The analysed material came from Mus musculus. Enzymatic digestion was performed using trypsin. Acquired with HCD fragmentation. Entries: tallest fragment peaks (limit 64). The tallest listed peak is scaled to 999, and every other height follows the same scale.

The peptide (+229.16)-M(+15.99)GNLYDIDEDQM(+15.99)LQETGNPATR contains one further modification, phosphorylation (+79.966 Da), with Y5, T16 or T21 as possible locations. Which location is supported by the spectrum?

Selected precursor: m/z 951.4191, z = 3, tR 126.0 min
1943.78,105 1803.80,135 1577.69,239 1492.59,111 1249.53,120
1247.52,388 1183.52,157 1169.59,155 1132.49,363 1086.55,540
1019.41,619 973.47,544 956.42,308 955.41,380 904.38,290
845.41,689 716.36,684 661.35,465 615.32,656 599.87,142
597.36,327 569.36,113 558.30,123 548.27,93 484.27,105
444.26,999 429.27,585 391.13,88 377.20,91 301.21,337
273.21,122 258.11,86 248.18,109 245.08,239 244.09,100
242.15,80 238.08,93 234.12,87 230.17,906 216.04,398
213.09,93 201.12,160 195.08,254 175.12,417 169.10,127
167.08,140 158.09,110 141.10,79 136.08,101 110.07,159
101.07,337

The modification must be on Y5, not on T16, to fit y7+ at 716.36, y8+ at 845.41 and b6+ at 1019.41. The signal assigned to y4+ at 444.26, y7+ at 716.36 and y8+ at 845.41 is compatible with Y5 and not with T21. The site is Y5, and the peptide is written (+229.16)-M(+15.99)GNLY(+79.97)DIDEDQM(+15.99)LQETGNPATR.

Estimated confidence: 99%
Assignments:
* 101.07 = immonium Q
* 136.08 = immonium Y
* 141.10 = internal-PA-CO
* 158.09 = y1-NH3+
* 169.10 = internal-PA
* 175.12 = y1+
* 216.04 = immonium Y(ph)
* 230.17 = intact tag
* 242.15 = internal-LQ
* 244.09 = internal-DQ
* 245.08 = internal-DE
* 258.11 = internal-QE
* 377.20 = b1+
* 391.13 = internal-DQM(+15.99)
* 444.26 = y4+
* 484.27 = b3-CH4SO+
* 548.27 = b3+
* 558.30 = y5+
* 597.36 = b4-CH4SO+
* 615.32 = y6+
* 661.35 = b4+
* 716.36 = y7+
* 845.41 = y8+
* 904.38 = b5+
* 955.41 = b6-CH4SO+
* 973.47 = y9+
* 1019.41 = b6+
* 1086.55 = y10+
* 1132.49 = b7+
* 1169.59 = y11-CH4SO+
* 1183.52 = b8-CH4SO+
* 1247.52 = b8+